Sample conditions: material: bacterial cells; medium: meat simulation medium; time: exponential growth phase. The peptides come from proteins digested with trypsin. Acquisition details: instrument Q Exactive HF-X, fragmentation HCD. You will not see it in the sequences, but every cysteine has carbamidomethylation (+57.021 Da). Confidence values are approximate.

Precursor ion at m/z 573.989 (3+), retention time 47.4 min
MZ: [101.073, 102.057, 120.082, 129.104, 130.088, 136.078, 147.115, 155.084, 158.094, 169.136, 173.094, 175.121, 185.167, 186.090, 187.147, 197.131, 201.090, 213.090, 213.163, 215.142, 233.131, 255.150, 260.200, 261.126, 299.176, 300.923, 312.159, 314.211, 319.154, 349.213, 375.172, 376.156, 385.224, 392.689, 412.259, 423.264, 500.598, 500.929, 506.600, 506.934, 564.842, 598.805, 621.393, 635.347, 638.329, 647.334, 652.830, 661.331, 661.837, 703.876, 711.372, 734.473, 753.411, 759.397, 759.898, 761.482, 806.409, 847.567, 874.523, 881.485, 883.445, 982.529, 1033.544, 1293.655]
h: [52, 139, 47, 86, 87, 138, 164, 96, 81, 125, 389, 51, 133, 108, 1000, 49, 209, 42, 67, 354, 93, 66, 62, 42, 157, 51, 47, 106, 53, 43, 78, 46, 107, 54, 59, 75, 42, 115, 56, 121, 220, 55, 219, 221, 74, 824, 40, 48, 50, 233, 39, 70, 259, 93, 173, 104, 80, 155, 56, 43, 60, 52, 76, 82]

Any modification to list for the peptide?
Nope.

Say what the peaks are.
mz,ion
147.12,y1 +K
349.21,y3 +TT
806.41,y7
1033.54,y9 +NI
598.81,y10^2+ +Y
1293.66,y11 +P
647.33,y11^2+
703.88,y12^2+ +L
753.41,y13^2+ +V
215.14,b2 +TI
314.21,b3 +V
129.10,y1-18
130.09,y1-17
638.33,y11-18^2+
197.13,b2-18
187.15,a2
185.17,int IV-28
213.16,int IV
233.13,int PY-28
261.13,int PY
299.18,int NIA
375.17,int PYN
136.08,Imm-Y

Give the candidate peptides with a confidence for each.
TIVLPYNIADRDTTK (very high)

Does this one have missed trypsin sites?
n = 1; after R11.

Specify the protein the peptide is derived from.
Catabolite control protein A (ccpA, A0AAW9K3S8, Carnobacterium maltaromaticum), residues 319 to 333.

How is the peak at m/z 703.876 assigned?
The ion y12^2+ gives the peak at m/z 703.876; it corresponds to the last 12 residues (LPYNIADRDTTK), charge 2+.

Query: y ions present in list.
y1, y3, y7, y9, y10, y11, y12 and y13.